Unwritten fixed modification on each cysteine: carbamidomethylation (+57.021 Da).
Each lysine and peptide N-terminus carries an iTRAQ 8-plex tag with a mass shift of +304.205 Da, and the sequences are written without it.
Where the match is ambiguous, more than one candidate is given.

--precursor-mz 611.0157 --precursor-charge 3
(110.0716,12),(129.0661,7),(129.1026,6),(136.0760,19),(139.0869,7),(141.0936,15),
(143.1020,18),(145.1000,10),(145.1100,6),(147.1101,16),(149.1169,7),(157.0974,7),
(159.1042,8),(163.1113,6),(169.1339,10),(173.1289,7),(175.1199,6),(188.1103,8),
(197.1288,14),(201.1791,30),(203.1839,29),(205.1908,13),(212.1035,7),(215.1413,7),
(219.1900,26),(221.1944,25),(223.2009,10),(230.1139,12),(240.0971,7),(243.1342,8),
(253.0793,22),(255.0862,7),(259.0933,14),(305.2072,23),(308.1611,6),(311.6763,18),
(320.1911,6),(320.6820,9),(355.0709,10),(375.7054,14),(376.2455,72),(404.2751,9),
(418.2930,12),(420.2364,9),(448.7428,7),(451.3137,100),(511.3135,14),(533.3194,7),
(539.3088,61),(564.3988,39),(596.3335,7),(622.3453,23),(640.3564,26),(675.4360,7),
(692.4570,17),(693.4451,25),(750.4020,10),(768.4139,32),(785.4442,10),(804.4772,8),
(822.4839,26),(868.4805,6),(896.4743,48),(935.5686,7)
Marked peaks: y1+ 451.3137 | y2+ 564.3988 | y3+ 693.4451 | y4+ 822.4839 | y5+ 935.5686 | b1+ 376.2455 | b2+ 539.3088 | b3+ 640.3564 | b4+ 768.4139 | b5+ 896.4743 | y3-H2O+ 675.4360 | y4-H2O+ 804.4772 | b3-H2O+ 622.3453 | b4-H2O+ 750.4020 | a2+ 511.3135 | a5+ 868.4805 | int TQ-H2O 212.1035 | int TQ 230.1139 | int IE 243.1342 | int EE 259.0933 | imm(Y) 136.0760
Proposed peptides:
1. AYTQQIEELK: 99%
PTMs: only the fixed ones | Elemental formula: C68[13C]14H135N19[15N]2O25 | Monoisotopic mass: 1830.0348 Da | Mass error: -5.2 ppm | Matched intensity: 52% | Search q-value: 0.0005 | Measured neutral mass: 1830.025 Da | Specificity: one end was not made by the enzyme | Residues the ladder does not order: none

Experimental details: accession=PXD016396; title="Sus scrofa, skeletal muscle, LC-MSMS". The sample comes from Sus scrofa domesticus. Conditions of this sample: run type: fraction series; strain: Duroc x Landrace x Large White crossbred; material: longissimus dorsi skeletal muscle; multiplexed diets: control (1.31% lysine), lysine deficiency (0.83% lysine), lysine rescue, pooled reference; fraction: 10. Proteins were proteolysed with trypsin. Spectra were recorded on Orbitrap Fusion using HCD fragmentation.